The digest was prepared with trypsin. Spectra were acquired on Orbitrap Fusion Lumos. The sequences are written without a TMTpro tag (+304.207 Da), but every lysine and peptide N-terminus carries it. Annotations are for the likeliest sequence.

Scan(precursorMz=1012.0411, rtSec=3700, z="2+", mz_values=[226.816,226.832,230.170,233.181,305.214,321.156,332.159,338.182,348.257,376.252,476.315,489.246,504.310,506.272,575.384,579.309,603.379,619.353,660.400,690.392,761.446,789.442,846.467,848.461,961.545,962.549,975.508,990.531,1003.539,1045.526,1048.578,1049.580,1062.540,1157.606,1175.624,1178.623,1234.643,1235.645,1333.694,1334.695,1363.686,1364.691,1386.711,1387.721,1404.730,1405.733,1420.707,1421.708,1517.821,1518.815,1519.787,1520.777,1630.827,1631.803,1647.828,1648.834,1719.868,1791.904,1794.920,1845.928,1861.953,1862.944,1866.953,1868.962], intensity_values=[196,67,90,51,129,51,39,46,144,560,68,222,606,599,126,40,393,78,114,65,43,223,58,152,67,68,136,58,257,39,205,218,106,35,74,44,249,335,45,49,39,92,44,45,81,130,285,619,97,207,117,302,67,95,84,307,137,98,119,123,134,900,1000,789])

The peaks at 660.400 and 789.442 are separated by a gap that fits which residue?
Between the peaks lies a gap of 129.042, matching glutamate (E), for which the residue mass is 129.043.

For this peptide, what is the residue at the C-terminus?
Arginine, R.

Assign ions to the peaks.
338.182 y_2 +YR, 506.272 y_4 +PA, 619.353 y_5 +I, 690.392 y_6 +A, 848.461 y_8 +GT, 961.545 y_9 +I, 1048.578 y_10 +S, 1234.643 y_12 +GE, 1363.686 y_13 +E, 1420.707 y_14 +G, 1519.787 y_15 +V, 1647.828 y_16 +Q, 376.252 b_1 +A, 504.310 b_2 +Q, 603.379 b_3 +V, 660.400 b_4 +G, 789.442 b_5 +E, 846.467 b_6 +G, 975.508 b_7 +E, 1062.540 b_8 +S, 1175.624 b_9 +I, 1333.694 b_11 +GT, 1404.730 b_12 +A, 1517.821 b_13 +I, 321.156 y_2-NH3, 489.246 y_4-NH3, 1157.606 b_9-H2O, 1386.711 b_12-H2O, 348.257 a_1, 476.315 a_2, 575.384 a_3, 761.446 a_5, 1003.539 prec-NH3^2, 332.159 int. PAY, 305.214 whole tag, 962.549 y_9 isotope, 1049.580 y_10 isotope, 1235.645 y_12 isotope, 1334.695 b_11 isotope, 1387.721 b_12-H2O isotope, 1405.733 b_12 isotope

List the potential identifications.
1) AQVGEGESIGTAIPAYR (prob. 99%)

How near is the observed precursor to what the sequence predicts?
The calculated m/z comes out at 1012.0426, for an error of -1.5 ppm.

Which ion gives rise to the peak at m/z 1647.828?
The signal at m/z 1647.828 corresponds to y_16, namely the last 16 residues (QVGEGESIGTAIPAYR), charge 1+.

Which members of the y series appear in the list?
y2, y4, y5, y6, y8, y9, y10, y12, y13, y14, y15 and y16.

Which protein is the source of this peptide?
NADH-quinone oxidoreductase subunit C/D (nuoC, Q6MIR5), residues 88 to 104.